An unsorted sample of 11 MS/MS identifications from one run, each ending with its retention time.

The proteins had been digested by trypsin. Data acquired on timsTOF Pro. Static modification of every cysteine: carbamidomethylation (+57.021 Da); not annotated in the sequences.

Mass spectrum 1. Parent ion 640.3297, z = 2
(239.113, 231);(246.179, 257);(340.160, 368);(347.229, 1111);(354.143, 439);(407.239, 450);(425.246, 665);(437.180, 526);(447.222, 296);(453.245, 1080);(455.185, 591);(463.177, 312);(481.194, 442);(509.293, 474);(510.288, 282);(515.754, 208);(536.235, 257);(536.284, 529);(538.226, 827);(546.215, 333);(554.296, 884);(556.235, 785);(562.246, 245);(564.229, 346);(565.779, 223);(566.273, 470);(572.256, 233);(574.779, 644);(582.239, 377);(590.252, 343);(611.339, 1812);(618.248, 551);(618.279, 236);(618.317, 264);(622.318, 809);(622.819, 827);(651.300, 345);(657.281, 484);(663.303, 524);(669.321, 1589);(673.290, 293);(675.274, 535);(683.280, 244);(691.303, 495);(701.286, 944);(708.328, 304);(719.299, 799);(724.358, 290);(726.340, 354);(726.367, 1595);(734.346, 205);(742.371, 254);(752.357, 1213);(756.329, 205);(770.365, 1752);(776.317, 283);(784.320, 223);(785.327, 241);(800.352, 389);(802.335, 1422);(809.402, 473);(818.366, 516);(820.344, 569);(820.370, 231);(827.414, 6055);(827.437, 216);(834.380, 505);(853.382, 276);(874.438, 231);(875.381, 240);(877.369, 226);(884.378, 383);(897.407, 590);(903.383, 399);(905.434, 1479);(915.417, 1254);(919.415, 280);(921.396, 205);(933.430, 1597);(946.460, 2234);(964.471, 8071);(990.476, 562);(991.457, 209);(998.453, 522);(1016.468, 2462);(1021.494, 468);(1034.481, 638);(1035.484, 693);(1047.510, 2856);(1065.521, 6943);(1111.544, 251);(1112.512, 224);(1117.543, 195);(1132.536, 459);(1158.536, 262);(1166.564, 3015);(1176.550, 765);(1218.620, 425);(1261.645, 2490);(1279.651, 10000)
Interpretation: LTTHTDTYTVK (confident)
Ion assignments: 1279.65 -> p, 964.47 -> y8, 1065.52 -> y9, 827.41 -> y7, 1166.56 -> y10, 1047.51 -> y9-H2O, 1016.47 -> b9-H2O, 946.46 -> y8-H2O, 611.34 -> y5, 770.37 -> b7, 933.43 -> b8, 726.37 -> y6, 669.32 -> b6, 905.43 -> a8, 915.42 -> b8-H2O, 752.36 -> b7-H2O, 347.23 -> y3, 453.25 -> b4, 554.30 -> b5, 1035.48 -> b9 iso1, 574.78 -> y10-H2O++, 1034.48 -> b9, 455.19 -> int THTD, 536.28 -> b5-H2O, 809.40 -> y7-H2O, 481.19 -> int TDTY, 354.14 -> int HTD, 340.16 -> int TTH, 651.30 -> b6-H2O, 510.29 -> y4, 246.18 -> y2, 742.37 -> a7, 239.11 -> int TH
Recorded at 13.5 min

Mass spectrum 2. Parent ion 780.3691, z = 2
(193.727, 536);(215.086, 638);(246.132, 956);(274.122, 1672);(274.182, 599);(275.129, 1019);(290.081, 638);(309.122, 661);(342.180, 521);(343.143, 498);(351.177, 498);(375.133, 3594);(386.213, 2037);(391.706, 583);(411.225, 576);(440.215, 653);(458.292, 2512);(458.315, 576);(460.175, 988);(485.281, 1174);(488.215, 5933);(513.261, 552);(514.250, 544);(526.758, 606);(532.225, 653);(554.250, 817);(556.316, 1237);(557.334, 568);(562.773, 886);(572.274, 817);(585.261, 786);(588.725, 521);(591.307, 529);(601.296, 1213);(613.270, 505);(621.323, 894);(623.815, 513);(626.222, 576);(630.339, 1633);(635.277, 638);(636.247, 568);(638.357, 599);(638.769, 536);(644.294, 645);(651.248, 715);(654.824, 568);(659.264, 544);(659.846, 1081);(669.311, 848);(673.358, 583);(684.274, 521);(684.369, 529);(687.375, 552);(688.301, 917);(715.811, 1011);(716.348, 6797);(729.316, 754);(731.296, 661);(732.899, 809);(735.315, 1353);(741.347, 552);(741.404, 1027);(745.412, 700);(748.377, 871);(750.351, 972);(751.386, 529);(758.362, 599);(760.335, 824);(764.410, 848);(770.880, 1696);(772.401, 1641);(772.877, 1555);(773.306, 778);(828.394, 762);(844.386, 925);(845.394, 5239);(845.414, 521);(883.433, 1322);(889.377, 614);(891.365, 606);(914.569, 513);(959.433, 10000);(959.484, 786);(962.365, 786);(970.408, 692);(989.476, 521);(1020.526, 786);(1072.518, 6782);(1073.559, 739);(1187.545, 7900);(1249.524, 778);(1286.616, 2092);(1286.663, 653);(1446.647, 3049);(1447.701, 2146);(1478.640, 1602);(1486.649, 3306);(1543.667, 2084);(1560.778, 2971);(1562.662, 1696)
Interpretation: ICVDINECAVNPR (confident)
Ion assignments: 959.43 -> y8, 1187.55 -> y10, 716.35 -> y6, 1072.52 -> y9, 488.22 -> b4, 845.39 -> y7, 375.13 -> int CVD, 1446.65 -> y12, 1286.62 -> y11, 386.21 -> y3, 274.12 -> b2, 556.32 -> y5, 601.30 -> b5, 485.28 -> y4, 844.39 -> b7, 585.26 -> y10-H2O++, 290.08 -> int EC
Recorded at 49.0 min

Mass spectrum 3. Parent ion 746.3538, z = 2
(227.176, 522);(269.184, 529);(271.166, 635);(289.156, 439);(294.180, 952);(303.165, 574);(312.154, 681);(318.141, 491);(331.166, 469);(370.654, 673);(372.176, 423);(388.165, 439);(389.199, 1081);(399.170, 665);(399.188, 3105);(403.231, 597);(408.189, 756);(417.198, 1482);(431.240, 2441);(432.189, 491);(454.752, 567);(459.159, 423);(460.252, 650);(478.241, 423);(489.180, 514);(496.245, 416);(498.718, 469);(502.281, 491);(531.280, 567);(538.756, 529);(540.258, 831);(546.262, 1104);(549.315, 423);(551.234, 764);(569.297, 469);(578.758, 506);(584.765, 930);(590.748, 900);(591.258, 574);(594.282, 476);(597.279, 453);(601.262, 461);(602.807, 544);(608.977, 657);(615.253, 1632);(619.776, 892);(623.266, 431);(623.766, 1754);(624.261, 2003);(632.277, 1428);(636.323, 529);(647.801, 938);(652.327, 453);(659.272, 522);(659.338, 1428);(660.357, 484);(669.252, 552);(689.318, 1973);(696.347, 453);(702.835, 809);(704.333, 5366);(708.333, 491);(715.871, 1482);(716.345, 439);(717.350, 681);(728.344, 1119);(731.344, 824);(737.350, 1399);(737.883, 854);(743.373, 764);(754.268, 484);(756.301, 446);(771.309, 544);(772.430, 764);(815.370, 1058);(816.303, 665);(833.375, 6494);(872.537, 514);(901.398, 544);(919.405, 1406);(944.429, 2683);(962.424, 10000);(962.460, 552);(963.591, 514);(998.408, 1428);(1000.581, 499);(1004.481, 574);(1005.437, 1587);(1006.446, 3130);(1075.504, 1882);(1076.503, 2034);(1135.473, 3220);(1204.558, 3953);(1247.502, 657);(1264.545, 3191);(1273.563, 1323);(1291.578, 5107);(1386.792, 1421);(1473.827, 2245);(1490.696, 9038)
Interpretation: SISEIEETGDHFK (confident)
Ion assignments: 962.42 -> y8, 833.38 -> y7, 704.33 -> y6, 1291.58 -> y11, 1204.56 -> y10, 399.19 -> b4-H2O, 431.24 -> y3, 1076.50 -> y9 iso1, 1075.50 -> y9, 417.20 -> b4, 737.35 -> p-H2O++, 1273.56 -> y11-H2O, 546.26 -> y4, 815.37 -> y7-H2O, 294.18 -> y2, 590.75 -> b11-H2O++, 702.84 -> y12++, 408.19 -> y7-H2O++, 372.18 -> int EIE
Recorded at 36.8 min

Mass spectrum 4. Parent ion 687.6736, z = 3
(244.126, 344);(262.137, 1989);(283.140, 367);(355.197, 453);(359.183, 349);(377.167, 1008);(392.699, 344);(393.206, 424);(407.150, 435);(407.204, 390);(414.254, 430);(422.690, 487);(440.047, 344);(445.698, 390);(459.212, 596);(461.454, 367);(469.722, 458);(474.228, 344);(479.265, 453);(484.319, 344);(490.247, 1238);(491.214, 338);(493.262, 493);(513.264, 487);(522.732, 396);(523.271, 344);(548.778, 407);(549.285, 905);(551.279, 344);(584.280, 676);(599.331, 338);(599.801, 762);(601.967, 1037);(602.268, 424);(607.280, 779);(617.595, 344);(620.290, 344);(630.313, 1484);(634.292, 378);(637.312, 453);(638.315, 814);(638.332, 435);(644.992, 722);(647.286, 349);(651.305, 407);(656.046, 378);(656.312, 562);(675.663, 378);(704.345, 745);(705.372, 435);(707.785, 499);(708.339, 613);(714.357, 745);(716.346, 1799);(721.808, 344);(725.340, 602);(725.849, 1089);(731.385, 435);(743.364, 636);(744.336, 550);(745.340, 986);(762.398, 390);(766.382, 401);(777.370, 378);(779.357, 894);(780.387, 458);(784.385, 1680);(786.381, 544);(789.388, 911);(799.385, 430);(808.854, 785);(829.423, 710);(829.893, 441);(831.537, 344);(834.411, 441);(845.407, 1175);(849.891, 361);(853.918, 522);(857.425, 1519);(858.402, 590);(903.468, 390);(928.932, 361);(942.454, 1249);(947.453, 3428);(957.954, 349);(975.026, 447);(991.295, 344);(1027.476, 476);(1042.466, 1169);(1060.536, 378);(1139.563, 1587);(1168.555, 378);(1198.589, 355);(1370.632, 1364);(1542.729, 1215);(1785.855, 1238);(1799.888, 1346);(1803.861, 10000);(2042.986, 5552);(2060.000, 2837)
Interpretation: EKPEKHDHIYFFLDDK (confident)
Ion assignments: 1803.86 -> y14, 947.45 -> y7, 262.14 -> y2, 716.35 -> y11-H2O++, 784.39 -> y6, 630.31 -> b10-H2O++, 1799.89 -> b14, 490.25 -> y4, 1785.86 -> y14-H2O, 845.41 -> y13-NH3++, 377.17 -> y3, 789.39 -> y12++, 607.28 -> int PEKHD, 704.35 -> b11-NH3++, 725.34 -> y11++, 744.34 -> int PEKHDH, 786.38 -> b12++, 853.92 -> y13++, 780.39 -> y12-H2O++, 355.20 -> b3, 637.31 -> y5, 834.41 -> b13-NH3++, 731.39 -> b6-H2O, 548.78 -> b9-H2O++, 766.38 -> y6-H2O, 777.37 -> b12-H2O++, 1060.54 -> y8, 957.95 -> b15++, 244.13 -> y2-H2O, 392.70 -> y6++, 474.23 -> y7++, 620.29 -> y5-NH3, 491.21 -> int FLDD
Recorded at 39.8 min

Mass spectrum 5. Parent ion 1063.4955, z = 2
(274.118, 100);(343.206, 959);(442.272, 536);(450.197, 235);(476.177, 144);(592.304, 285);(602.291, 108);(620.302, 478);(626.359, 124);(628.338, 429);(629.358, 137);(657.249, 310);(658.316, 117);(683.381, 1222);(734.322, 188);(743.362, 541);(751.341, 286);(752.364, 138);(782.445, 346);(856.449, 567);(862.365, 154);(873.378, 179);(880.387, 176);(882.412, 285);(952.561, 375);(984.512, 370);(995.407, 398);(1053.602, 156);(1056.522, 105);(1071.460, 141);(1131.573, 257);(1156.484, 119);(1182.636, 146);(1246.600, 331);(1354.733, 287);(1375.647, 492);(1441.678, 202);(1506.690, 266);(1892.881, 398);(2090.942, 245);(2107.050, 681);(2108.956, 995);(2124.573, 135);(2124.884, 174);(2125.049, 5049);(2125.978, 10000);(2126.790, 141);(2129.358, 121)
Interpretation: FSQSGLMEDFQLDGEVPAR (confident)
Ion assignments: 2125.98 -> p, 343.21 -> y3, 856.45 -> y8, 743.36 -> y7, 442.27 -> y4, 1375.65 -> y12, 620.30 -> b6, 628.34 -> y6, 995.41 -> b9, 984.51 -> y9, 1246.60 -> y11, 751.34 -> b7, 592.30 -> a6, 882.41 -> y16++, 1506.69 -> y13, 1131.57 -> y10, 450.20 -> b4, 734.32 -> b7-NH3, 880.39 -> b8, 862.37 -> b8-H2O, 602.29 -> b6-H2O
Recorded at 77.4 min

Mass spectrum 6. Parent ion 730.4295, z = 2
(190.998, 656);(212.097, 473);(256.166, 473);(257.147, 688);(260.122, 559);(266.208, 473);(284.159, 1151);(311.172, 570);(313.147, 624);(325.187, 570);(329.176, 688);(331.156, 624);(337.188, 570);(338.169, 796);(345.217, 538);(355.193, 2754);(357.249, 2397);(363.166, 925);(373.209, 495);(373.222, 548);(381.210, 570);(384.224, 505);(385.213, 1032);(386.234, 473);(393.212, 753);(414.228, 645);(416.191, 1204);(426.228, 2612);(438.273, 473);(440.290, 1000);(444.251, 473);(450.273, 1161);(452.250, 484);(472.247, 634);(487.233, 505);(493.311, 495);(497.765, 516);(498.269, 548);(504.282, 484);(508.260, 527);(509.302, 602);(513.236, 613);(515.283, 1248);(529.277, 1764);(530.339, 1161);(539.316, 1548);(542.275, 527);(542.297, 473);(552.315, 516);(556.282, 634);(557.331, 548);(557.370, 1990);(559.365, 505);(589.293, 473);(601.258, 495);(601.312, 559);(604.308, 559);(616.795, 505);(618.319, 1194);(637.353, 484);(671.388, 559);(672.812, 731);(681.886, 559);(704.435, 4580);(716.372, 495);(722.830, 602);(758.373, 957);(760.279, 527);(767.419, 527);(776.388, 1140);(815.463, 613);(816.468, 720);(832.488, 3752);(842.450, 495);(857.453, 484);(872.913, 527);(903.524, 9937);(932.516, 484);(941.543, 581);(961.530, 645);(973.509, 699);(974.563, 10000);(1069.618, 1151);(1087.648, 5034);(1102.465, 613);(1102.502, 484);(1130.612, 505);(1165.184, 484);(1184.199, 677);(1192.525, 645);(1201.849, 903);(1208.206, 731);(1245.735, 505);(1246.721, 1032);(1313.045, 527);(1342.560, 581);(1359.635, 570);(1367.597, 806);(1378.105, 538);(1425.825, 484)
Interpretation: LTSALAAQFSIPIK (confident)
Ion assignments: 974.56 -> y9, 903.52 -> y8, 1087.65 -> y10, 704.44 -> y6, 832.49 -> y7, 355.19 -> b4-H2O, 357.25 -> y3, 557.37 -> y5, 539.32 -> b6-H2O, 284.16 -> b3-H2O, 363.17 -> int QFS, 973.51 -> b10-NH3, 815.46 -> y7-NH3, 260.12 -> int TSA, 557.33 -> b6, 384.22 -> int LAAQ, 1245.74 -> y12, 373.21 -> b4, 256.17 -> int ALA
Recorded at 96.8 min

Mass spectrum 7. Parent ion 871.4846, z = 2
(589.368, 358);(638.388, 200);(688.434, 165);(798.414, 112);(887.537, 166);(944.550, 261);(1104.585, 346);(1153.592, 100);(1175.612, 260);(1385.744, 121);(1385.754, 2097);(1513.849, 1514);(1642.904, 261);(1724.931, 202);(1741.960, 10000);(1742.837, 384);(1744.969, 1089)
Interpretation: VEKPLACGQAVSITIR (confident)
Ion assignments: 1741.96 -> p, 1385.75 -> y13, 1513.85 -> y14, 589.37 -> y5, 1104.59 -> y10, 944.55 -> y9, 1642.90 -> y15, 1175.61 -> y11, 638.39 -> b6, 887.54 -> y8, 688.43 -> y6, 798.41 -> b7, 1153.59 -> b11
Recorded at 46.3 min

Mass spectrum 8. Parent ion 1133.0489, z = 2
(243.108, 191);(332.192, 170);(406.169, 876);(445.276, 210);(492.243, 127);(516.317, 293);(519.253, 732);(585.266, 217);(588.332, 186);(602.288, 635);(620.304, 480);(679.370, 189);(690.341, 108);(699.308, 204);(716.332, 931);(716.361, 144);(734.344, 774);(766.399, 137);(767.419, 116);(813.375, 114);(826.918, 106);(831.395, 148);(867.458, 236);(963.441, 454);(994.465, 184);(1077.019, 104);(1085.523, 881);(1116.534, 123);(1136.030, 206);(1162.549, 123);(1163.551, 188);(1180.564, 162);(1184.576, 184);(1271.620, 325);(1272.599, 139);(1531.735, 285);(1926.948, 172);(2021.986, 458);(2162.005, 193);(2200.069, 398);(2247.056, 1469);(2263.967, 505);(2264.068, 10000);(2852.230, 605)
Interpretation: NQYLTNPYSVAM(ox)TSYALANK (confident)
Ion assignments: 716.33 -> b6-H2O, 1085.52 -> y10, 406.17 -> b3, 734.34 -> b6, 519.25 -> b4, 602.29 -> b5-H2O, 620.30 -> b5, 1271.62 -> y12, 516.32 -> y5, 1531.74 -> y14, 867.46 -> y8, 445.28 -> y4, 243.11 -> b2, 679.37 -> y6, 1163.55 -> b10-NH3, 994.47 -> b8, 1184.58 -> y11, 332.19 -> y3, 1180.56 -> b10, 831.40 -> b7, 766.40 -> y7, 492.24 -> int YLTN, 1162.55 -> b10-H2O, 813.38 -> b7-H2O
Recorded at 70.4 min

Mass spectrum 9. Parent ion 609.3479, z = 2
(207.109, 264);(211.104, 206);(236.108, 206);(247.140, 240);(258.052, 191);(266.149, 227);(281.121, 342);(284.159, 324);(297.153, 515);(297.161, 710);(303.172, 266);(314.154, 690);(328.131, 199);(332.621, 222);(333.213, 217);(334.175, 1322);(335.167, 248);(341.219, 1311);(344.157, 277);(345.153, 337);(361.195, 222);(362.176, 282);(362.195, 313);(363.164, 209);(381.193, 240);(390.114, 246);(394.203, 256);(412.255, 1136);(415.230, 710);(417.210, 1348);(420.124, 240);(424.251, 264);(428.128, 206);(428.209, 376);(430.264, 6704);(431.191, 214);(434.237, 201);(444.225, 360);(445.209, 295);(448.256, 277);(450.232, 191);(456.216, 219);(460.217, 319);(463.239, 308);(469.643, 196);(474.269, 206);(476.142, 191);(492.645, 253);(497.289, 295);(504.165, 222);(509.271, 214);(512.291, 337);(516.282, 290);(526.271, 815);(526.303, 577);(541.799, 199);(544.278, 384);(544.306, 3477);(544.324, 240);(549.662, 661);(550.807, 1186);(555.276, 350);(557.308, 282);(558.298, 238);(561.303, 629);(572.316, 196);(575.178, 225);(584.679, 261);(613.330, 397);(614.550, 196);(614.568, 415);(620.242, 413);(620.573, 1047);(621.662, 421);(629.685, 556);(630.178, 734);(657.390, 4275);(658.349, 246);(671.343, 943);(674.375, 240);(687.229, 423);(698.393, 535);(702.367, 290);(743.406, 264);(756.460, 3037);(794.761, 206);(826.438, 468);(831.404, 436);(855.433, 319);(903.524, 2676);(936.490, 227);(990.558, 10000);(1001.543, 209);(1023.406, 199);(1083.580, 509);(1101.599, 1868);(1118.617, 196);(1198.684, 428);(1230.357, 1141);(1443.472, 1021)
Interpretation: VQSFVLNPSVK (confident)
Ion assignments: 990.56 -> y9, 430.26 -> y4, 657.39 -> y6, 544.31 -> y5, 756.46 -> y7, 903.52 -> y8, 1101.60 -> y10-NH3, 334.18 -> int SFV, 550.81 -> y10-H2O++, 412.26 -> y4-H2O, 561.30 -> b5, 297.15 -> b3-H2O, 544.28 -> b5-NH3, 444.23 -> b4-H2O, 345.15 -> int QSF-H2O, 284.16 -> int PSV, 445.21 -> b4-NH3, 424.25 -> int VLNP, 266.15 -> int PSV-H2O, 333.21 -> y3, 363.16 -> int QSF, 211.10 -> b2-NH3, 474.27 -> int FVLN, 1118.62 -> y10
Recorded at 48.2 min

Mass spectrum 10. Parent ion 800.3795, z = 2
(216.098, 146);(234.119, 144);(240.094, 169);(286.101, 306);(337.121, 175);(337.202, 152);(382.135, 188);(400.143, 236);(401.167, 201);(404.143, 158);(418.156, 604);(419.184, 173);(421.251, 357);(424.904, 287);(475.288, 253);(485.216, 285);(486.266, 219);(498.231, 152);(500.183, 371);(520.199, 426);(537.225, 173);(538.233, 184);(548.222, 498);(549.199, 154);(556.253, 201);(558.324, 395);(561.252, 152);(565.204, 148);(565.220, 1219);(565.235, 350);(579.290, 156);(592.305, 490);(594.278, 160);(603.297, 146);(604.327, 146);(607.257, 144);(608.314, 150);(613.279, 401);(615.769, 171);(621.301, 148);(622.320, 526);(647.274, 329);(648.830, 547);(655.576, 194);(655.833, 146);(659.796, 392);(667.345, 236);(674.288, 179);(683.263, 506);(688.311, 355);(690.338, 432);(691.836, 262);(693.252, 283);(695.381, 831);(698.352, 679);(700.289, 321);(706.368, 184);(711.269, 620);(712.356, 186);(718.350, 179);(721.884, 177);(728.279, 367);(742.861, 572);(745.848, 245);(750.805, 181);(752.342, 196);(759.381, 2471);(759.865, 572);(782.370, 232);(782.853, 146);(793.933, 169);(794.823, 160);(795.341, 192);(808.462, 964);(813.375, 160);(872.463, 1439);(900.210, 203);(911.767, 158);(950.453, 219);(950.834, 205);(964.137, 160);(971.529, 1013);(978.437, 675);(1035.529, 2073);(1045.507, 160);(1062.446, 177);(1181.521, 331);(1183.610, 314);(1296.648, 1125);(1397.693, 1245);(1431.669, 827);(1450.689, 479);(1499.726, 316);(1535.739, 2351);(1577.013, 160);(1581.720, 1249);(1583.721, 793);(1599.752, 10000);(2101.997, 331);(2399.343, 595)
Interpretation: DSTNFYLHM(ox)SQLK (confident)
Ion assignments: 1599.75 -> p, 759.38 -> y6, 1035.53 -> y8, 872.46 -> y7, 1397.69 -> y11, 565.22 -> b5, 1296.65 -> y10, 971.53 -> y8-CH4SO, 808.46 -> y7-CH4SO, 695.38 -> y6-CH4SO, 978.44 -> b8, 711.27 -> b6-NH3, 418.16 -> b4, 742.86 -> y12++, 648.83 -> y10++, 622.32 -> y5, 690.34 -> y11-H2O++, 558.32 -> y5-CH4SO, 728.28 -> b6, 700.29 -> a6, 286.10 -> b3-H2O, 485.22 -> int LHM(ox)S, 475.29 -> y4, 400.14 -> b4-H2O, 537.23 -> a5, 561.25 -> int YLHM(ox)
Recorded at 39.3 min

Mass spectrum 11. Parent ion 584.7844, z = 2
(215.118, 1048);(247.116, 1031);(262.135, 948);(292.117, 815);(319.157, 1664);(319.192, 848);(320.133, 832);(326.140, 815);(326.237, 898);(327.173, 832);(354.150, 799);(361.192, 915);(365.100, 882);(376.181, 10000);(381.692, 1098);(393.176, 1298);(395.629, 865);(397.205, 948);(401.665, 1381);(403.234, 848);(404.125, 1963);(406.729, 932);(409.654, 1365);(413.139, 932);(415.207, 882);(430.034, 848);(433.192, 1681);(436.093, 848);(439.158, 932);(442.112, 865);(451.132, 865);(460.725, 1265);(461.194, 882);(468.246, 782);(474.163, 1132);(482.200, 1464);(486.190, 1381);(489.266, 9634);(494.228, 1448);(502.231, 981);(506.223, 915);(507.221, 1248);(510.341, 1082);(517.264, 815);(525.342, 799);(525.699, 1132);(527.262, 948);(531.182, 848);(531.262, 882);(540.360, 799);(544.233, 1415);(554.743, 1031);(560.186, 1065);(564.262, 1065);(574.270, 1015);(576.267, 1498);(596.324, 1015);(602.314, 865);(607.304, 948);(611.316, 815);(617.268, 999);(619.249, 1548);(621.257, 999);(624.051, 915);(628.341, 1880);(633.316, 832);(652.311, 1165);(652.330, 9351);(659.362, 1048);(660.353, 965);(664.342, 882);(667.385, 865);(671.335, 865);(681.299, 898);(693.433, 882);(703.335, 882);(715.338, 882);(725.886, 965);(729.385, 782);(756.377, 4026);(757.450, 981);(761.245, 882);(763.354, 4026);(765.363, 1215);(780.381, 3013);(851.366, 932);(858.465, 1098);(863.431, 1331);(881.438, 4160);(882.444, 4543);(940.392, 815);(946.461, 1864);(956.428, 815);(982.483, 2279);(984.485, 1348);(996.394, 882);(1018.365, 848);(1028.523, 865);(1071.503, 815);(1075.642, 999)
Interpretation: WTTQYIGGDK (confident)
Ion assignments: 376.18 -> y4, 489.27 -> y5, 652.33 -> y6, 882.44 -> y8 iso1, 881.44 -> y8, 763.35 -> y7-NH3, 780.38 -> y7, 982.48 -> y9, 319.16 -> y3, 576.27 -> p-NH3++, 863.43 -> y8-H2O, 393.18 -> int TQY, 381.69 -> y7-H2O++, 262.14 -> y2, 361.19 -> a3
Recorded at 34.0 min